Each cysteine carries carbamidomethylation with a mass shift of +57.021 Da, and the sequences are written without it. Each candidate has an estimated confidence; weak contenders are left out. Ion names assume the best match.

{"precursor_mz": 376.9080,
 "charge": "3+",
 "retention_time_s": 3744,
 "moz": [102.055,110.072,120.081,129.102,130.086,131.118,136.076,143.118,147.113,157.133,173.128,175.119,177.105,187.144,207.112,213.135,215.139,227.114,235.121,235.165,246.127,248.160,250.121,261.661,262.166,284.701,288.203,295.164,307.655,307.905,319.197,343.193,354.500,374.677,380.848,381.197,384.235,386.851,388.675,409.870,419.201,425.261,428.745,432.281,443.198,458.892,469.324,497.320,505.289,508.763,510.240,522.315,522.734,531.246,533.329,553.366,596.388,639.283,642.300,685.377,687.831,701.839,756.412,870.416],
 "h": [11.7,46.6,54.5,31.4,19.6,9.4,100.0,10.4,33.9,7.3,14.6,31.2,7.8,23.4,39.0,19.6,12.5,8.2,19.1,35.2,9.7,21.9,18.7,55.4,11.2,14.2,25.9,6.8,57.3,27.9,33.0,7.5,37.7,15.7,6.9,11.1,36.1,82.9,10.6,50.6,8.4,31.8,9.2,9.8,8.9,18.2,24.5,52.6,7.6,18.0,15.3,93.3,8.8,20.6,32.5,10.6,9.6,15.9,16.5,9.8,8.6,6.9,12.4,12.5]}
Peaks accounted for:
147.113  y1+ +K
248.160  y2+ +T
319.197  y3+ +A
432.281  y4+ +I
533.329  y5+ +T
384.235  b3+ +IRN
497.320  b4+ +L
596.388  b5+ +V
129.102  y1-H2O+
130.086  y1-NH3+
469.324  a4+
Best candidate: IRNLVTIATK 99%
Modifications: none | Chemical formula: C50H93N15O14 | Monoisotopic mass: 1127.7026 Da | Error: -0.4 ppm | Explained intensity: 20% | Neutral mass: 1127.702 Da
Likely co-fragmented peptide: SRHEEHERPPFVAYPHLR (6+), giving y1+ 175.119, y2+ 288.203, b3+ 381.197, y3+ 425.261, b4+ 510.240, y4+ 522.315, b5+ 639.283, y5+ 685.377, y6+ 756.412

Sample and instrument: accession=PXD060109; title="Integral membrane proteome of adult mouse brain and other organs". Species: Mus musculus. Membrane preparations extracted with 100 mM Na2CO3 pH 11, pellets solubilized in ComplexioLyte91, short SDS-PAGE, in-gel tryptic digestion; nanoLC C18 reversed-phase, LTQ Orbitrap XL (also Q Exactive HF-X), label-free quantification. Recorded for this sample: genotype: wild type; material: intestine; extract: integral membrane fraction (carbonate-extracted); time: adult. Peptides were produced with trypsin as the protease.